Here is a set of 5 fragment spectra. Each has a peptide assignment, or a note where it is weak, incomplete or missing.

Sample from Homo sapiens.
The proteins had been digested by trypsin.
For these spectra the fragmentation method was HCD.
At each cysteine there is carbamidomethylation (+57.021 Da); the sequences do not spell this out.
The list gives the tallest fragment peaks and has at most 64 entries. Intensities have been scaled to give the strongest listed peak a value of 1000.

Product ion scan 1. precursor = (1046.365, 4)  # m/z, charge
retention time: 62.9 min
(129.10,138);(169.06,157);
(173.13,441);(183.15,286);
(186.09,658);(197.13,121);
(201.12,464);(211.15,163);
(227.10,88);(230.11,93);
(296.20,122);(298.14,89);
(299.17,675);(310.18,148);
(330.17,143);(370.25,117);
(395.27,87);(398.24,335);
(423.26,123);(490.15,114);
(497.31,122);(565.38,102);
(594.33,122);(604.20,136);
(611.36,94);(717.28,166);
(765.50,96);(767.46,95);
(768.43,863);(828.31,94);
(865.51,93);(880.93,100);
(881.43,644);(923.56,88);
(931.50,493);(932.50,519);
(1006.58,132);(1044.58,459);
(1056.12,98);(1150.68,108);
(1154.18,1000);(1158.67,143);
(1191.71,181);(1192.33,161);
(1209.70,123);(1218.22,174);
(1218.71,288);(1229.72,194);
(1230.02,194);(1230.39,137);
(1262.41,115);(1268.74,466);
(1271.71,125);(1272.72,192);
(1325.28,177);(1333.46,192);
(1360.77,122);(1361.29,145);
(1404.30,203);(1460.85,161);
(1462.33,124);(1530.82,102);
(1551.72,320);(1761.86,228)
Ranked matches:
1. GQLVVNPEALKILSAITQPVVVVAIVGLYRTGKSYLMNK, probability 0.90
Calculated mass: 4181.4014 Da; Protein's organism: Homo sapiens; Measured neutral mass: 4181.431 Da
Annotated peaks:
m/z 129.10: y1-H2O
m/z 169.06: b2-NH3
m/z 186.09: b2
m/z 296.20: internal PVV
m/z 298.14: internal PEA
m/z 299.17: b3
m/z 370.25: a4
m/z 395.27: internal PVVV
m/z 398.24: b4
m/z 497.31: b5
m/z 565.38: internal PVVVVA
m/z 594.33: b6-NH3
m/z 611.36: b6
m/z 767.46: b15 2+
m/z 865.51: b17-H2O 2+
m/z 1006.58: y18 2+
m/z 1056.12: y19 2+
m/z 1154.18: y21 2+
m/z 1209.70: y22-NH3 2+
m/z 1218.22: y22 2+
m/z 1262.41: y35 3+
m/z 1268.74: y23 2+
m/z 1325.28: y24 2+
m/z 1360.77: y25 2+
m/z 1404.30: y26 2+
m/z 1460.85: y27 2+
m/z 1530.82: y13

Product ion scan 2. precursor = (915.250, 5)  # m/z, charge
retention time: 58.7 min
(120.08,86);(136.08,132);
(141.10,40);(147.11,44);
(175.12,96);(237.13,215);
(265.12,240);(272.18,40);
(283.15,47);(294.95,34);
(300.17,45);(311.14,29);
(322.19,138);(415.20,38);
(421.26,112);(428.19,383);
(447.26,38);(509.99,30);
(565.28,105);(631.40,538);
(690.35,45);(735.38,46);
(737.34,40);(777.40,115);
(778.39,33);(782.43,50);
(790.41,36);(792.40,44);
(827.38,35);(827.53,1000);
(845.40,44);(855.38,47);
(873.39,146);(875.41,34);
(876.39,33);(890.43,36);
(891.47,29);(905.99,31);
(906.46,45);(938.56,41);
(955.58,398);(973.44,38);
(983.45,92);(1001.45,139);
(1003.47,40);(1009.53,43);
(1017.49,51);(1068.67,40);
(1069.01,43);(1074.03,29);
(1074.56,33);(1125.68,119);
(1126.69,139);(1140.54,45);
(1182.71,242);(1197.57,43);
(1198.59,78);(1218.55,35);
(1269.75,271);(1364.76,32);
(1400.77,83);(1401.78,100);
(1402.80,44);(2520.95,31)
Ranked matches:
1. PICEFMTFN[Deamidated]FSMQAIDQVINSAAKTYYMSGGLQPVPIVFR, probability 0.25
2. PICEFMTFNFSMQAIDQVINSAAKTYYMSGGLQPVPIVFR at M+1, probability 0.20
3. PICEFMTFNFSMQAIDQVIN[Deamidated]SAAKTYYMSGGLQPVPIVFR, probability 0.20
4. PICEFMTFNFSMQ[Deamidated]AIDQVINSAAKTYYMSGGLQPVPIVFR, probability 0.10
5. other, probability 0.25
Measured neutral mass: 4571.214 Da
Annotated peaks for the leading candidate:
m/z 120.08: Imm-F
m/z 136.08: Imm-Y
m/z 175.12: y1
m/z 237.13: internal TY-CO
m/z 265.12: internal TY
m/z 322.19: y2
m/z 421.26: y3
m/z 428.19: internal TYY
m/z 631.40: y5
m/z 782.43: y14 2+
m/z 827.53: y7
m/z 938.56: y8-NH3
m/z 955.58: y8
m/z 1068.67: y9
m/z 1125.68: y10
m/z 1126.69: y10 13C
m/z 1182.71: y11
m/z 1269.75: y12

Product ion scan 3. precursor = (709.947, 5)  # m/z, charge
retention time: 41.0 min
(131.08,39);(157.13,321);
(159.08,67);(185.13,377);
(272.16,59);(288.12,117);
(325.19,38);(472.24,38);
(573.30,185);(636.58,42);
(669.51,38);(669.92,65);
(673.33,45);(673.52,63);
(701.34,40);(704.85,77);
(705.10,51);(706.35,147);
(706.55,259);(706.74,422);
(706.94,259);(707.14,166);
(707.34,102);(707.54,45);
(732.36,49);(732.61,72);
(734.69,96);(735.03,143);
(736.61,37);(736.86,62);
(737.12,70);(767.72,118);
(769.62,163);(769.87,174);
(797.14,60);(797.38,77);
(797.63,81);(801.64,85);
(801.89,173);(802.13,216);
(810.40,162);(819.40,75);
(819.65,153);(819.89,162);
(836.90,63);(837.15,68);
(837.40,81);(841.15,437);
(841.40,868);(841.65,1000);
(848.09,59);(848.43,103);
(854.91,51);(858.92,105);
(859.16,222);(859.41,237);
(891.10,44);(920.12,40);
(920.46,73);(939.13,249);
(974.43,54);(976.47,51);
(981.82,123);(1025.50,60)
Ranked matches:
1. LASAEMQGSELQVTMHDTRGRSPPYQLDSQGR, probability 0.90
Calculated mass: 3544.6787 Da; Protein's organism: Homo sapiens; Measured neutral mass: 3544.699 Da
Annotated peaks:
m/z 157.13: a2
m/z 185.13: b2
m/z 272.16: b3
m/z 288.12: internal SAE
m/z 325.19: b4-H2O
m/z 472.24: b5
m/z 573.30: y15 3+
m/z 706.35: precursor-H2O 5+
m/z 706.55: precursor-NH3 5+
m/z 706.74: precursor-NH3 5+ 13C
m/z 706.94: precursor-NH3 5+ 13C2
m/z 707.14: precursor-NH3 5+ 13C3
m/z 734.69: y19 3+
m/z 735.03: y19 3+ 13C
m/z 767.72: y20 3+
m/z 810.40: y21 3+
m/z 848.09: y22 3+
m/z 848.43: y22 3+ 13C
m/z 891.10: y23 3+
m/z 920.12: y24 3+
m/z 920.46: y24 3+ 13C
m/z 939.13: y25 3+
m/z 976.47: y17-H2O 2+
m/z 981.82: y26 3+
m/z 1025.50: y27 3+

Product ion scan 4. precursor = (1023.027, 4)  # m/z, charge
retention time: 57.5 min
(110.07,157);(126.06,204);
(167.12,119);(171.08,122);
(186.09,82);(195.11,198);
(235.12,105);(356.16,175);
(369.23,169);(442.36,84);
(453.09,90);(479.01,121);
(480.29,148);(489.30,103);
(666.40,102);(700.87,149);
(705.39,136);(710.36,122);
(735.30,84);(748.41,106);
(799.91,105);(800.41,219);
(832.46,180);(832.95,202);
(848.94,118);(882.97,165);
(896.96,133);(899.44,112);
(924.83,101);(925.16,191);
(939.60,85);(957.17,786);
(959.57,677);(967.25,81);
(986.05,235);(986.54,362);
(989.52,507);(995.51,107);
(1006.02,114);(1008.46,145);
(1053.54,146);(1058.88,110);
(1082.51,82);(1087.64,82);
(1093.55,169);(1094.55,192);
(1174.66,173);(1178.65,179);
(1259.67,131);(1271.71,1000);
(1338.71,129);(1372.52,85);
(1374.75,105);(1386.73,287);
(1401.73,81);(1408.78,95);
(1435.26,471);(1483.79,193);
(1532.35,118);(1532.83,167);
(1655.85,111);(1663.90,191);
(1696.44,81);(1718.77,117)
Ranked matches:
1. GQTSYSTTSLPPPPPSHPASQPPLPASHPSQPPVPSLPPR, probability 0.90
Calculated mass: 4088.0756 Da; Protein's organism: Homo sapiens; Measured neutral mass: 4088.079 Da
Annotated peaks:
m/z 110.07: Imm-H
m/z 167.12: internal PP-CO
m/z 186.09: b2
m/z 195.11: internal PP
m/z 235.12: internal HP
m/z 356.16: b4-H2O
m/z 369.23: y3
m/z 480.29: y9 2+
m/z 666.40: y6
m/z 748.41: y14 2+
m/z 832.46: y16 2+
m/z 832.95: y16 2+ 13C
m/z 924.83: y27 3+
m/z 925.16: y27 3+ 13C
m/z 957.17: y28 3+
m/z 959.57: y9
m/z 986.05: y19 2+
m/z 989.52: y29 3+
m/z 1008.46: b10-H2O
m/z 1087.64: y10
m/z 1174.66: y11
m/z 1271.71: y12
m/z 1386.73: y27 2+
m/z 1408.78: y13
m/z 1435.26: y28 2+
m/z 1483.79: y29 2+
m/z 1663.90: y16

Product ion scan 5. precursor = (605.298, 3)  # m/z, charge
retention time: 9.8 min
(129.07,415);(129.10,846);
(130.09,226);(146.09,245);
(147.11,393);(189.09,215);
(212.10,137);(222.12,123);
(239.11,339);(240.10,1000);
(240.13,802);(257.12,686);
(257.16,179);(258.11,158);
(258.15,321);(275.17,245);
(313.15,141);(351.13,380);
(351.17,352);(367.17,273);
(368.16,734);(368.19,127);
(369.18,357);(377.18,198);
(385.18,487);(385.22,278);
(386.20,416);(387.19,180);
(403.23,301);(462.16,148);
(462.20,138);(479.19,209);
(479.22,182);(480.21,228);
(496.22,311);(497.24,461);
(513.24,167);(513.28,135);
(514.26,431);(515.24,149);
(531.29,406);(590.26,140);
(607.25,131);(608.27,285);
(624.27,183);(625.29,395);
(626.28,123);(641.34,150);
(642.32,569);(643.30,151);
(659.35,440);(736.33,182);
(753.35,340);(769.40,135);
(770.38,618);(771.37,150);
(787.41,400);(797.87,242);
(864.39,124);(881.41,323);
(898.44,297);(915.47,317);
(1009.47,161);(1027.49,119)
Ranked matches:
1. EKEQQQQQQQQQQK, probability 0.99
Calculated mass: 1812.8715 Da; Protein's organism: Homo sapiens; Measured neutral mass: 1812.872 Da
Annotated peaks:
m/z 129.10: y1-H2O
m/z 130.09: y1-NH3
m/z 147.11: y1
m/z 240.10: internal EQ-H2O
m/z 240.13: b2-H2O
m/z 257.12: internal QQ
m/z 257.16: y2-H2O
m/z 258.11: internal EQ
m/z 258.15: b2
m/z 275.17: y2
m/z 313.15: b5-H2O 2+
m/z 369.18: b3-H2O
m/z 377.18: b6-H2O 2+
m/z 385.18: internal QQQ
m/z 385.22: y3-H2O
m/z 386.20: y3-NH3
m/z 387.19: b3
m/z 403.23: y3
m/z 497.24: b4-H2O
m/z 513.24: internal QQQQ
m/z 513.28: y4-H2O
m/z 514.26: y4-NH3
m/z 515.24: b4
m/z 531.29: y4
m/z 625.29: b5-H2O
m/z 626.28: b5-NH3
m/z 642.32: y5-NH3
m/z 643.30: b5
m/z 659.35: y5
m/z 753.35: b6-H2O
m/z 770.38: y6-NH3
m/z 771.37: b6
m/z 787.41: y6
m/z 881.41: b7-H2O
m/z 898.44: y7-NH3
m/z 915.47: y7
m/z 1009.47: b8-H2O